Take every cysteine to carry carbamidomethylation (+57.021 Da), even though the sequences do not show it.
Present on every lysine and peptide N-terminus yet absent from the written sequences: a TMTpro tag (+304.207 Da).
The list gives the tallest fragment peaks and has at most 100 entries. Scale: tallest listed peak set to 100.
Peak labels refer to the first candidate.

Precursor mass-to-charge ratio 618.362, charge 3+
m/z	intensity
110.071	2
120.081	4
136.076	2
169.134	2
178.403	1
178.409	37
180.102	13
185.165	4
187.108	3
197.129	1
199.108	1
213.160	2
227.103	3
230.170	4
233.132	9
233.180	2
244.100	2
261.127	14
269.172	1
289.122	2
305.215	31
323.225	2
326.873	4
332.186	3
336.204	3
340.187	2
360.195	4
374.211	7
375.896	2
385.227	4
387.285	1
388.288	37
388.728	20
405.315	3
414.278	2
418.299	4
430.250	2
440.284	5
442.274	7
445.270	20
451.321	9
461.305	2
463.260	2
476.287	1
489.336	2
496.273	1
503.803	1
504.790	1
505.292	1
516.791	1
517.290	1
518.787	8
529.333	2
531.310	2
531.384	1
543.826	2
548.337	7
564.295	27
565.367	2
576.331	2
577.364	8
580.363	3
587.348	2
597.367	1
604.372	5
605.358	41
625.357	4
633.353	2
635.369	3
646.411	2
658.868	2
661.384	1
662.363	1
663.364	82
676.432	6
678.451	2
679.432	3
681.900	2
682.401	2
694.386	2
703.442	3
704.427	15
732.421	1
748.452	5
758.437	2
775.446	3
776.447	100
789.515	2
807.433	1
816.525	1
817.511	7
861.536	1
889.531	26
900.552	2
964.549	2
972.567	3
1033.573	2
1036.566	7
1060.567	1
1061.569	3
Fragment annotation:
451.321  y1 +K
548.337  y2 +N(-nh3)
605.358  y3 +G
704.427  y4 +V
817.511  y5 +L
964.549  y6 +M(ox)
564.295  b3 +GSD
663.364  b4 +V
776.447  b5 +I
889.531  b6 +I
1036.566  b7 +M(ox)
531.310  y2-NH3
900.552  y6-CH4SO
587.348  y8-NH3^2+
758.437  b5-H2O
972.567  b7-CH4SO
635.369  a4
748.452  a5
861.536  a6
185.165  int VI-CO
213.160  int VI
233.132  int IM(ox)-CO
261.127  int IM(ox)
360.195  int M(ox)LV
374.211  int IIM(ox)
305.215  tag ion
Candidate peptides:
1) GSDVIIM(ox)LVGN(-nh3)K	75%
2) another sequence or form	25%
Measured neutral mass: 1852.064 Da

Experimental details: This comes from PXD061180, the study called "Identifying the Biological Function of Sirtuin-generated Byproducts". Species sampled: Homo sapiens. Experimental condition: strain: HCT116; material: cell lysate; extract: soluble fraction after 48-58 °C heat gradient; multiplexed treatments: water control, O-acetyl-ADP-ribose, ADP-ribose, nicotinamide, NAD, AMP (1 mM each). enzyme=trypsin. Acquisition details: instrument Orbitrap Fusion Lumos, fragmentation HCD.